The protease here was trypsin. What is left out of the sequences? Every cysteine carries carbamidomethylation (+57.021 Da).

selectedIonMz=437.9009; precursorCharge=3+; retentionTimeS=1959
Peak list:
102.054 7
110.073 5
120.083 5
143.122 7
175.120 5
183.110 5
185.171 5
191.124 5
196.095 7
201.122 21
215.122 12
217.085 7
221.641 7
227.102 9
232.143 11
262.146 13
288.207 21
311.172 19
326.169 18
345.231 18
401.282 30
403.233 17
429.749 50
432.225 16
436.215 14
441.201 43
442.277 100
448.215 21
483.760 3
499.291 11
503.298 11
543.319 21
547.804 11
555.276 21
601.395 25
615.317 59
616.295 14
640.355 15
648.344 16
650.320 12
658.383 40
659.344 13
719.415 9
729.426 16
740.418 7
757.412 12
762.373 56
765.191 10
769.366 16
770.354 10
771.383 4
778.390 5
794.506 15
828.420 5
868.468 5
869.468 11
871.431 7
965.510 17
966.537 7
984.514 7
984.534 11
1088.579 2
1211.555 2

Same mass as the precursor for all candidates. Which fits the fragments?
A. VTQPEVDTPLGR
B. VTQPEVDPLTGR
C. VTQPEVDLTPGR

Chosen: A (VTQPEVDTPLGR). Matched b and y ions stand at 10 for A, 7 for B and 7 for C.

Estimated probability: 0.99
Annotation:
E immonium	102.054
y1	175.120
b2-H2O	183.110
b2	201.122
y4 2+	221.641
y2	232.143
b3-H2O	311.172
PEV internal	326.169
y3	345.231
precursor-NH3 3+	432.225
y4	442.277
y5	543.319
b5	555.276
y7	757.412
b7	769.366
y8-H2O	868.468
y9-H2O	965.510